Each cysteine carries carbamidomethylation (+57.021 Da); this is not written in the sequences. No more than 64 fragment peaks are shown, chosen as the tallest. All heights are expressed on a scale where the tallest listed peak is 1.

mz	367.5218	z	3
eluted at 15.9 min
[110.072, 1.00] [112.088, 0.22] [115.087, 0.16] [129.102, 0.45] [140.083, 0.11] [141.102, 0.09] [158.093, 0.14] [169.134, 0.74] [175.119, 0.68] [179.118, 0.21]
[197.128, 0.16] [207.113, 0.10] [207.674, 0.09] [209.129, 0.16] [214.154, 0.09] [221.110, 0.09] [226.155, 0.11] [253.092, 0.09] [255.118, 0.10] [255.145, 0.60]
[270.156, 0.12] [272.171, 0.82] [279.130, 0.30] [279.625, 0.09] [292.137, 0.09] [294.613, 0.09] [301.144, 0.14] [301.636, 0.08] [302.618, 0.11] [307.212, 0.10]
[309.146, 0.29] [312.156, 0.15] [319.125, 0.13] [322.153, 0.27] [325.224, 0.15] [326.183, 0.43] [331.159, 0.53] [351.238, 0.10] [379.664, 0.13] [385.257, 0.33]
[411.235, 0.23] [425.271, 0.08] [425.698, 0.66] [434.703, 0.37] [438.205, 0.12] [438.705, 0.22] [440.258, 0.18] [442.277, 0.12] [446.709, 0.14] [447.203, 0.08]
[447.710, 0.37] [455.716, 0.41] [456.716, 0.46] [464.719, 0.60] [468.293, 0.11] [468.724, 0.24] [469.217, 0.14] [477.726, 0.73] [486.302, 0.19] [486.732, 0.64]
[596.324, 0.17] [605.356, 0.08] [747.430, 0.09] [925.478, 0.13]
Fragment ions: nothing assigned
Leading candidate: no peptide assigned
Neutral mass: 1099.544 Da

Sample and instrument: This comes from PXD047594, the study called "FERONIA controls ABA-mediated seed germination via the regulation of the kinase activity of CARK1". Sample organism: Arabidopsis thaliana. Sample details: material: immunoprecipitated protein; extract: immunoprecipitation, tryptic digest. The digesting enzyme was trypsin. Peptides were fragmented with HCD and the spectra were recorded on Q Exactive HF.